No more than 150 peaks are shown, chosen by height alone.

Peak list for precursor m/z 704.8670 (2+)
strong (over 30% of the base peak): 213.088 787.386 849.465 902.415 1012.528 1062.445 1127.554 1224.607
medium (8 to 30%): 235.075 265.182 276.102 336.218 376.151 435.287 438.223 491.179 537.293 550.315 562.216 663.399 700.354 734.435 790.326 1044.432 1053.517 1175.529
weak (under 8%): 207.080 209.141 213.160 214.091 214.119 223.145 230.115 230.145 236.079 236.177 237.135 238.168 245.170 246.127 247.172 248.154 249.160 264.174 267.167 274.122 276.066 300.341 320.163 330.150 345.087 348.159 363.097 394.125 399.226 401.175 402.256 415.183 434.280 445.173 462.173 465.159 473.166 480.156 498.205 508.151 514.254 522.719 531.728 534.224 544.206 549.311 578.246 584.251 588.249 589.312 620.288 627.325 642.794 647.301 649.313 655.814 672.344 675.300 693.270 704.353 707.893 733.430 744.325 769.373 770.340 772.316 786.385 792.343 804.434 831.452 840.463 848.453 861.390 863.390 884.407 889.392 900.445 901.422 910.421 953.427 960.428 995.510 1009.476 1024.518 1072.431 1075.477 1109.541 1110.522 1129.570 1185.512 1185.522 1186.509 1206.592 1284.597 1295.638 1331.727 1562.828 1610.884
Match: LAPDYDALDVANK[+4.0251] (firm, 99%)
Elemental formula: C62H93[2H]4N15O22
Monoisotopic mass: 1407.7184 Da
Bonds covered: 11 of 12
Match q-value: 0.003
Observed mass: 1407.719 Da
Order not shown by the fragments: N12-K13
Fragment matches: {"247.172": "y2-H2O", "248.154": "y2-NH3", "264.174": "b3-H2O", "265.182": "y2", "336.218": "y3", "376.151": "int. PDY", "394.125": "int. DYD", "399.226": "int. ALDV", "415.183": "int. DALD", "435.287": "y4", "465.159": "int. DYDA", "491.179": "int. PDYD", "550.315": "y5", "562.216": "int. PDYDA", "647.301": "a6", "663.399": "y6", "675.300": "b6", "734.435": "y7", "831.452": "y8-H2O", "849.465": "y8", "995.510": "y9-NH3", "1012.528": "y9", "1109.541": "y10-H2O", "1110.522": "y10-NH3", "1127.554": "y10", "1206.592": "y11-H2O", "1224.607": "y11", "1295.638": "y12"}

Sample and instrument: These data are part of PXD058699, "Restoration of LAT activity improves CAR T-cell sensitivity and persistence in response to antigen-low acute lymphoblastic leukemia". The analysed material came from Homo sapiens. The proteins were cleaved with trypsin. Instrument of acquisition: Q Exactive HF-X. Fragment m/z values are singly charged equivalents where a charge could be assigned, and as recorded otherwise.